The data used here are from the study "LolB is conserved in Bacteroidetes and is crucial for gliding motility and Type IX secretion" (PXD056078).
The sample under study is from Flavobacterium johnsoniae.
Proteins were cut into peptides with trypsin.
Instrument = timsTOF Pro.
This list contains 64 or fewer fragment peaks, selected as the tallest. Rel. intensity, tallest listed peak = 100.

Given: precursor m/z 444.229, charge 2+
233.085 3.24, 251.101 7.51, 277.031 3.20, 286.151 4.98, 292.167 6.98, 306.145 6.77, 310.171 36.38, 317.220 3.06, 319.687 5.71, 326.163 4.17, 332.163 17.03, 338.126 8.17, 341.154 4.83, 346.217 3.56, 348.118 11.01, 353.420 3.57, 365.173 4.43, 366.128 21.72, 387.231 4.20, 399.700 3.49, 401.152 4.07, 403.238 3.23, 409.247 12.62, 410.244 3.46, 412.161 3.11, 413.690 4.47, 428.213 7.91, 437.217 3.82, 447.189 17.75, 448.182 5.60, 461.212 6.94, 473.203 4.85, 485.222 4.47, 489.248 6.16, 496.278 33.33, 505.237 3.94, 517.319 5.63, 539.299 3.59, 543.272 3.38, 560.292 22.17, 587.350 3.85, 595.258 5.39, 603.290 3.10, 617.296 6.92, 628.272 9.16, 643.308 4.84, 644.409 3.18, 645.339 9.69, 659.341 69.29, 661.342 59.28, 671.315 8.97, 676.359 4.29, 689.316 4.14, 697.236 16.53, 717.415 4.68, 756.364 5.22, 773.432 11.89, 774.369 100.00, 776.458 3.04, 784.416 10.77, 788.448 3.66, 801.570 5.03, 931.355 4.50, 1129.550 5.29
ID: IDYSVYK
Probability correct: 99%
Elemental formula: C42H62N8O13 | Calculated mass: 886.4436 Da | Share of listed intensity explained: 38% | Observed mass: 886.443 Da | Residues the ladder does not order: V5-K7
Marked peaks:
y2-H2O: 292.167
internal DYS-H2O: 348.118
internal DYS: 366.128
y3: 409.247
y4: 496.278
y5: 659.341
y6-H2O: 756.364
y6: 774.369